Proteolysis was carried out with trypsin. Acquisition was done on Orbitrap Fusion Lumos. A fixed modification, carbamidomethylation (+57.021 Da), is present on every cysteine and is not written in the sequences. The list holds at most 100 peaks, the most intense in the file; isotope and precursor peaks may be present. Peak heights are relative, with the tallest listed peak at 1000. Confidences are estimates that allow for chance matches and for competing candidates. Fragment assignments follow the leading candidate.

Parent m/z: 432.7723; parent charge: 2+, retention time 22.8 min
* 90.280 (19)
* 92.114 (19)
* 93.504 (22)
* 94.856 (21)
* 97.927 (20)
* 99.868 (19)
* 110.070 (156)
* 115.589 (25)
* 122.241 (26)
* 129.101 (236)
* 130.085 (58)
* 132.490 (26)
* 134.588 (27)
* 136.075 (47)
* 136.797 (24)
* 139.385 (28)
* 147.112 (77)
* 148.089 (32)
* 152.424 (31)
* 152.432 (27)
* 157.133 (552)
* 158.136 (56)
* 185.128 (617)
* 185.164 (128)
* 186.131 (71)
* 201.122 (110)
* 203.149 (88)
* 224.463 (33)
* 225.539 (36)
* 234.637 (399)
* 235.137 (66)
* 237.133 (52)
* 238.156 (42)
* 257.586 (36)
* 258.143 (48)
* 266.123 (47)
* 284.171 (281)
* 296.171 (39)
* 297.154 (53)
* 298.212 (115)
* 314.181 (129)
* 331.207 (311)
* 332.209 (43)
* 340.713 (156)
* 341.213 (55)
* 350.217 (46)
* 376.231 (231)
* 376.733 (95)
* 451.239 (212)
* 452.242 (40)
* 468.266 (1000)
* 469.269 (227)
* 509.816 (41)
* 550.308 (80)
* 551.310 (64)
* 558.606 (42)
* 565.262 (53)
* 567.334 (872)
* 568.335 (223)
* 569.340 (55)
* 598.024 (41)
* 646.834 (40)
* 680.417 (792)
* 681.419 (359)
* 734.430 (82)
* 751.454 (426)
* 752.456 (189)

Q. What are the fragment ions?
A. 110.070 -> immonium H; 157.133 -> a2; 158.136 -> a2 iso1; 185.128 -> b2; 186.131 -> b2 iso1; 203.149 -> y1; 237.133 -> int. VH; 266.123 -> int. HQ; 284.171 -> y4++; 298.212 -> b3; 314.181 -> y2-NH3; 331.207 -> y2; 332.209 -> y2 iso1; 340.713 -> y5++; 341.213 -> y5++ iso1; 350.217 -> int. LVH; 376.231 -> y6++; 376.733 -> y6++ iso1; 451.239 -> y3-NH3; 452.242 -> y3-NH3 iso1; 468.266 -> y3; 469.269 -> y3 iso1; 550.308 -> y4-NH3; 567.334 -> y4; 568.335 -> y4 iso1; 569.340 -> y4 iso2; 680.417 -> y5; 681.419 -> y5 iso1; 734.430 -> y6-NH3; 751.454 -> y6; 752.456 -> y6 iso1

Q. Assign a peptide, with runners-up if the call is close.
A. LALVHQR(me2)
Estimated probability: 0.90